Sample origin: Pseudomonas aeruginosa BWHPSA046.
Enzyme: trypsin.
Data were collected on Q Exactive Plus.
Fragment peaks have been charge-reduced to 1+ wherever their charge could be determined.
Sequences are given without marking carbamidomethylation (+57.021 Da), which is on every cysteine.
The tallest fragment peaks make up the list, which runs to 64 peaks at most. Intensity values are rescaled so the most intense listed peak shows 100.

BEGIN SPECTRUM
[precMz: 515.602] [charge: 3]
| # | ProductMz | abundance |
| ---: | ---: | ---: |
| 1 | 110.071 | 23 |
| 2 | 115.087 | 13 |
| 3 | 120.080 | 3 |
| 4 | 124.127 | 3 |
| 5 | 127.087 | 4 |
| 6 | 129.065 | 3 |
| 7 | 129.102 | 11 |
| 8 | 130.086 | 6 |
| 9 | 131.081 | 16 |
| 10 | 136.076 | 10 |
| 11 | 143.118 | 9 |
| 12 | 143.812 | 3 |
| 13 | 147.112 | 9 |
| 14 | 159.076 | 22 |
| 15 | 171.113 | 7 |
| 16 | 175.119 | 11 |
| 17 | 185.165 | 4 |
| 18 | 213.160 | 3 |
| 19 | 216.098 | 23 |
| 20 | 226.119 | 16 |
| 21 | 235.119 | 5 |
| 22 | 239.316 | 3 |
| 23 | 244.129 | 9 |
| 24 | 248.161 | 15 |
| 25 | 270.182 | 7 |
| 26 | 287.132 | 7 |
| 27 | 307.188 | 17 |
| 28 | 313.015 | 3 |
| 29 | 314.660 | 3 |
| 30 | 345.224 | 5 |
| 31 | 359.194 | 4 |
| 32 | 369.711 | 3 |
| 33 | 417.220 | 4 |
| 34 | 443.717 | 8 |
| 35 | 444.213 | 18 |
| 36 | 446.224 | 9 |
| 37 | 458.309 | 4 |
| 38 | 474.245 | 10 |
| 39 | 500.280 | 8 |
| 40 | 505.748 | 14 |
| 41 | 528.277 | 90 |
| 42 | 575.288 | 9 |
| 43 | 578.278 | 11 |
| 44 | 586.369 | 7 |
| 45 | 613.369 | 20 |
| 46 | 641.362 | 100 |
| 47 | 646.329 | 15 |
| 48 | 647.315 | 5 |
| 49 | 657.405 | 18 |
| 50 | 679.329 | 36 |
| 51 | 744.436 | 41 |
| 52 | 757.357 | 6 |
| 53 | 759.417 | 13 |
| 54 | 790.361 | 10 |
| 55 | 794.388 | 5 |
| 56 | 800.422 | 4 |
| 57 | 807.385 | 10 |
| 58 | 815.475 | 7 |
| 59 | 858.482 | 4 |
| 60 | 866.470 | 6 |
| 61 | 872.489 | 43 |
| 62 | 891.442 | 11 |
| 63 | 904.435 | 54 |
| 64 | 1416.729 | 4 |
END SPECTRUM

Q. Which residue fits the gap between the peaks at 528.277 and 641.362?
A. The residue mass of leucine or isoleucine (L/I) is 113.084, which matches the gap of 113.085.

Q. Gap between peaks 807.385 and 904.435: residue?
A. For a gap of 97.050, the match is proline (P), with residue mass 97.053.

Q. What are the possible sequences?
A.
* LREEIPQTNSETK [99%]

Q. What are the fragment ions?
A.
* 127.087 = b2-NH3++
* 129.102 = y1-H2O
* 130.086 = y1-NH3
* 147.112 = y1
* 216.098 = internal TN
* 226.119 = internal PQ
* 248.161 = y2
* 359.194 = y3-H2O
* 369.711 = b6++
* 443.717 = y8-H2O++
* 444.213 = y8-NH3++
* 446.224 = y4-H2O
* 500.280 = a4
* 528.277 = b4
* 578.278 = y5
* 613.369 = a5
* 641.362 = b5
* 679.329 = y6
* 790.361 = y7-NH3
* 807.385 = y7
* 866.470 = b7
* 904.435 = y8